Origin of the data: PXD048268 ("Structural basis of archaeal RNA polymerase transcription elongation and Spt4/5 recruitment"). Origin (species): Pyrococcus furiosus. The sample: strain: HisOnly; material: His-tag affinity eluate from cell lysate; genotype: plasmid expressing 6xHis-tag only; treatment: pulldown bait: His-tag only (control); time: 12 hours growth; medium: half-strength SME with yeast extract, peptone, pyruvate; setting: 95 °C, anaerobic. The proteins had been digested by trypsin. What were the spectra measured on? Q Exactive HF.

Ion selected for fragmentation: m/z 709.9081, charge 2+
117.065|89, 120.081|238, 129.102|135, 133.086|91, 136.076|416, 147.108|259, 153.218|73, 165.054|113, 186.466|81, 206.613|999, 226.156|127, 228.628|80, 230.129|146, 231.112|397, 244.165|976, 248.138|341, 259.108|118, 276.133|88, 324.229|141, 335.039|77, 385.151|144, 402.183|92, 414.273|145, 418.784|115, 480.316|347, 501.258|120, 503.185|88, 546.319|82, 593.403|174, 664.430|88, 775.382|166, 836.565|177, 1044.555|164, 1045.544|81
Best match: QFGSYPLIVGIPK
Confidence: 90%
Modifications: none; Share of listed intensity explained: 58%; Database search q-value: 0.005; Protein: Oxidative cyclase (PF0041, Q8U4N9); Observed mass: 1417.802 Da; Residues the ladder does not order: Q1-F2, G3-Y5, P6-V9, G10-I11, P12-K13
Peaks accounted for: 120.081 is F immonium, 129.102 is y1-H2O, 136.076 is Y immonium, 226.156 is y2-H2O, 244.165 is y2, 248.138 is a2, 259.108 is b2-NH3, 276.133 is b2, 324.229 is int(PLI), 402.183 is b4-H2O, 414.273 is y4, 418.784 is y8^2, 480.316 is int(PLIVG), 593.403 is int(PLIVGI), 775.382 is b7-H2O, 836.565 is y8, 1044.555 is b10-H2O, 1045.544 is b10-NH3